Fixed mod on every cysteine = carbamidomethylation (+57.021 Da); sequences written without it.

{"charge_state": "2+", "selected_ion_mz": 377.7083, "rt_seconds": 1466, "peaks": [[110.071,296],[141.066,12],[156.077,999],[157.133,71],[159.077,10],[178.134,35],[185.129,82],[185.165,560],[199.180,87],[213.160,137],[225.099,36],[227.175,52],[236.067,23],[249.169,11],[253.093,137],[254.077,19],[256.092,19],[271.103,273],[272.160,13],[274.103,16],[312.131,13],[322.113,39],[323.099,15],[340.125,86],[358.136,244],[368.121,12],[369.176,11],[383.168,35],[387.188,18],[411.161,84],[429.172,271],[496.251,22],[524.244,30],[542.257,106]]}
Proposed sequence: VLLASDH
Certainty: almost certain
Modifications: none
Error: -0.1 ppm
Cleavages seen: 5 of 6
Order not shown by the fragments: V1-L2
Explained peaks:
* 110.071 = H immonium
* 141.066 = internal-AS-H2O
* 156.077 = y1
* 157.133 = internal-LA-CO
* 159.077 = internal-AS
* 185.129 = internal-LA
* 185.165 = a2
* 199.180 = internal-LL-CO
* 213.160 = b2
* 227.175 = internal-LL
* 253.093 = y2-H2O
* 256.092 = internal-ASD-H2O
* 271.103 = y2
* 272.160 = internal-LAS
* 274.103 = internal-ASD
* 340.125 = y3-H2O
* 358.136 = y3
* 387.188 = internal-LASD
* 411.161 = y4-H2O
* 429.172 = y4
* 524.244 = y5-H2O
* 542.257 = y5

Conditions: Experimental condition: run type: standard. MS2 fragmentation method: HCD. These are synthetic peptides, not a digest.